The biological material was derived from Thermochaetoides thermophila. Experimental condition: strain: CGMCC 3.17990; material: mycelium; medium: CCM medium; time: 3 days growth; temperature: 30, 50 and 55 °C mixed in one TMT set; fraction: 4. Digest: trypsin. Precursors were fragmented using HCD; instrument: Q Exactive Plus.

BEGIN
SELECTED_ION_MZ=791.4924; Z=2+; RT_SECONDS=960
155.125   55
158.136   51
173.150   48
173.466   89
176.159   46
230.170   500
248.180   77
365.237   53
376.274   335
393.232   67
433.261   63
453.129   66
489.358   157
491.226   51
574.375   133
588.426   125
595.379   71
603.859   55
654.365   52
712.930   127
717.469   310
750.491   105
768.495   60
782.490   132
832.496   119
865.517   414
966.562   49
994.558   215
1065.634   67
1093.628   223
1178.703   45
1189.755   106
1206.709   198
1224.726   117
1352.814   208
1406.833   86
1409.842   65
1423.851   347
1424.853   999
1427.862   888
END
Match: [TMT6plex]-YK[TMT6plex]DEVLK[TMT6plex]
Probability: 0.99
Elemental formula: C65[13C]12H127N12[15N]3O19
Monoisotopic mass: 1580.9746 Da
Intensity explained: 47%
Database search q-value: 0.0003
Organism: Chaetomium thermophilum
Ion assignments:
376.27	y1
489.36	y2
588.43	y3
717.47	y4
832.50	y5
1189.76	y6
595.38	y6++
393.23	b1
750.49	b2
865.52	b3
994.56	b4
1093.63	b5
1206.71	b6
603.86	b6++
365.24	a1
966.56	a4
1065.63	a5
782.49	parent-H2O++
230.17	intact tag